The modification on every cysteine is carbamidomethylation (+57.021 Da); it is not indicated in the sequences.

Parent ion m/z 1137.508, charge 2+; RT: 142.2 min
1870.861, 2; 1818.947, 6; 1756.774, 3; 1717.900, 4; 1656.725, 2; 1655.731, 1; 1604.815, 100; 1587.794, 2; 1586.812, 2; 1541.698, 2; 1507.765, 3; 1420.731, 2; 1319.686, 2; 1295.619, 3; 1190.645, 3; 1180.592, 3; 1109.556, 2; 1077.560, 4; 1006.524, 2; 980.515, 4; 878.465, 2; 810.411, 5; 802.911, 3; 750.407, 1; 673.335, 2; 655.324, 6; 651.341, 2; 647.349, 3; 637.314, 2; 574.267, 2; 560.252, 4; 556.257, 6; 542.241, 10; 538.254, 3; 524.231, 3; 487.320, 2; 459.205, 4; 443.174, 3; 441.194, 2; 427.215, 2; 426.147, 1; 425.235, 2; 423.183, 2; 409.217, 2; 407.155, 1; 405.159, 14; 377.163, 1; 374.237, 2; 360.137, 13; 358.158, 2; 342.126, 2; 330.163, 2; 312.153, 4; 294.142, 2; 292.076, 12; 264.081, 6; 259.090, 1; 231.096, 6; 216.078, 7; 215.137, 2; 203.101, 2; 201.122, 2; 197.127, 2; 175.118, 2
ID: CMLLTDNMDAEGIYCLNLK - 0.90
Mods: only the fixed ones
Monoisotopic mass: 2273.0200 Da
Matched intensity: 20%
Cleavages seen: 12 of 18
Protein's organism: Sparus aurata
Measured neutral mass: 2273.001 Da
Residues the ladder does not order: C1-M2, D6-M8, G12-I13, N17-K19
Peak assignments: 374.24: y3, 487.32: y4, 647.35: y5, 810.41: y6, 980.52: y8, 1109.56: y9, 1180.59: y10, 1295.62: y11, 1655.73: y14, 1756.77: y15, 292.08: b2, 405.16: b3, 264.08: a2, 377.16: a3, 1656.73: y14 isotope

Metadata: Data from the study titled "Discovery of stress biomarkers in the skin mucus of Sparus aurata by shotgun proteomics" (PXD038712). Organism(s): Sparus aurata. Recorded for this sample: material: skin mucus; treatment: repeated net-handling. Cleaved with trypsin. Instrument: Q Exactive.